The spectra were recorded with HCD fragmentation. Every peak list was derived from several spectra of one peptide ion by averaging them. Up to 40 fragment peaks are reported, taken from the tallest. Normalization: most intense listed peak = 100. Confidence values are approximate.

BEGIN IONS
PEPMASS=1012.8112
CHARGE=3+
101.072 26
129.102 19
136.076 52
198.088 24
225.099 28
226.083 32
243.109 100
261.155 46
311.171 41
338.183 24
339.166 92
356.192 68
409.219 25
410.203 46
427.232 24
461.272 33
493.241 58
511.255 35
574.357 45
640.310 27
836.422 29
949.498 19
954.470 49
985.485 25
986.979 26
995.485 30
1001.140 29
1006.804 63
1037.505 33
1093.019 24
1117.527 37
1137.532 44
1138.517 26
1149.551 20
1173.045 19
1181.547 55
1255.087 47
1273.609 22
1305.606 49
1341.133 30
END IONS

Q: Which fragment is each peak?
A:
b2	243.109
b3-NH3	339.166
b3	356.192
p-H2O 3+	1006.804
y19 2+	1181.547
y21 2+	1305.606
y20 2+	1255.087
b4-NH3	410.203
y2	261.155
y5	574.357
b5-NH3	511.255
y17 2+	1037.505
y4	461.272
b2-NH3	226.083
y22 2+	1341.133
y7	836.422
b2-H2O	225.099
y16 2+	986.979
a1	101.072
b4-H2O	409.219
y18-NH3 2+	1093.019
b3-H2O	338.183
b4	427.232
y21-CH4SO 2+	1273.609
y19-CH4SO 2+	1149.551
y1-H2O	129.102
y8	949.498
y19-NH3 2+	1173.045

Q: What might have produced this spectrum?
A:
- QNLATFC[Carbamidomethyl]QTWDDENVHKLM[Oxidation]DLSINK - secure, 99%

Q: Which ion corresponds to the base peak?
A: Peak m/z 243.109 -> b2: the first 2 residues (QN), charge 1+.

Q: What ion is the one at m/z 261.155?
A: m/z 261.155 = y2; the last 2 residues (NK), charge 1+.

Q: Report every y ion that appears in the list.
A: y2, y4, y5, y7, y8, y16, y17, y19, y20, y21 and y22.

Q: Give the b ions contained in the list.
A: b2, b3 and b4.